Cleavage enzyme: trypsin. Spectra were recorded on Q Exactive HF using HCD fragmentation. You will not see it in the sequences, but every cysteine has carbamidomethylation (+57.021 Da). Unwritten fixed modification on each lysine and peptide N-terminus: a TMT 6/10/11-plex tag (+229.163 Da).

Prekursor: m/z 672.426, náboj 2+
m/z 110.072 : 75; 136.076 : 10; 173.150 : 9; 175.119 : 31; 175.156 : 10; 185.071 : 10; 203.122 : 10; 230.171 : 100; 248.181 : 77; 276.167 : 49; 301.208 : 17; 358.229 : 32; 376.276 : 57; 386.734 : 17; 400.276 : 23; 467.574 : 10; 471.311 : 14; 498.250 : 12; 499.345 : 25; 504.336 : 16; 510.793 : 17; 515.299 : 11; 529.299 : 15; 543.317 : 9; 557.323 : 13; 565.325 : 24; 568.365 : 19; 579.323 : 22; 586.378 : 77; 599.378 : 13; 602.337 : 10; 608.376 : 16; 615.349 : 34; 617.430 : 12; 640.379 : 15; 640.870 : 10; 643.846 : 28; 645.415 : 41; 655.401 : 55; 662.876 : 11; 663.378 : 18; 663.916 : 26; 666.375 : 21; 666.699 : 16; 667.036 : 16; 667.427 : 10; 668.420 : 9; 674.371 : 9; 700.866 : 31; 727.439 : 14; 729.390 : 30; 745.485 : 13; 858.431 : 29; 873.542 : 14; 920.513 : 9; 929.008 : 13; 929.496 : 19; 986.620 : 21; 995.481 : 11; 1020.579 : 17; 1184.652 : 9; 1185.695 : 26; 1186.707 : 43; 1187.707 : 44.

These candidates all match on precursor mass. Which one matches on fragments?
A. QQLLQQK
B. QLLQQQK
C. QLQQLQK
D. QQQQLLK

C (QLQQLQK). Matches (b and y ions) = 6 for A, 6 for B, 10 for C and 3 for D.

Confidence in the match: 95%
Runners-up: QLQQGLAK [5%]
Fragment assignments (best match): {"intact tag": 230.17, "b1": 358.23, "y1": 376.28, "b2": 471.31, "y2": 504.34, "b3": 599.38, "y3": 617.43, "precursor-NH3(2+)": 663.92, "b4": 727.44, "y4": 745.49, "y5": 873.54, "y6": 986.62}